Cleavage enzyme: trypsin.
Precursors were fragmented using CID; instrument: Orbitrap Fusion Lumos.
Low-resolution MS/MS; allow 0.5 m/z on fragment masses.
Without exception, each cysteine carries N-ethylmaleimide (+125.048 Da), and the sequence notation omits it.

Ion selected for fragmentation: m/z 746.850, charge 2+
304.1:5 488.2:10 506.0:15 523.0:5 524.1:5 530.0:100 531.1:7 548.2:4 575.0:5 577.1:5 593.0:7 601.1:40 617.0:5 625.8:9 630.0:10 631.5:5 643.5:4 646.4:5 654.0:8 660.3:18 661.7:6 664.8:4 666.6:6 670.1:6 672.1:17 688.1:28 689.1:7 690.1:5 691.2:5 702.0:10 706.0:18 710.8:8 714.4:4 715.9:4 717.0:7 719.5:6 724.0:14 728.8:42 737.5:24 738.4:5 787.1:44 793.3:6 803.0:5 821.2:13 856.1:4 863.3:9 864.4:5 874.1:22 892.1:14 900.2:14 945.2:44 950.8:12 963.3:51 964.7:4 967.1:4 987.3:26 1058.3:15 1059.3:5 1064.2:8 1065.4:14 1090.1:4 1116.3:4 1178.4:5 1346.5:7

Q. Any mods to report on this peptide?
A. Negative.

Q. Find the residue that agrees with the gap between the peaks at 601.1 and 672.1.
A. A residue mass of 71.0, that of alanine (A), matches the observed gap of 71.0.

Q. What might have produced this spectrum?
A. ATDFASIDAAPEER (confidence 99%)

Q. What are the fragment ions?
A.
530.0 → y4
963.3 → b10
787.1 → y7
945.2 → b10-H2O
601.1 → y5
688.1 → b7-H2O
987.3 → y9
737.5 → p-H2O^2
874.1 → b9-H2O
706.0 → b7
672.1 → y6
506.0 → b5
1058.3 → y10
892.1 → b9
900.2 → y8
821.2 → b8
531.1 → y4 M+1
593.0 → b6
575.0 → b6-H2O
304.1 → y2
1059.3 → y10 M+1

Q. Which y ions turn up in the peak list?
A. y2, y4, y5, y6, y7, y8, y9 and y10.

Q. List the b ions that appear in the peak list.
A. b5, b6, b7, b8, b9 and b10.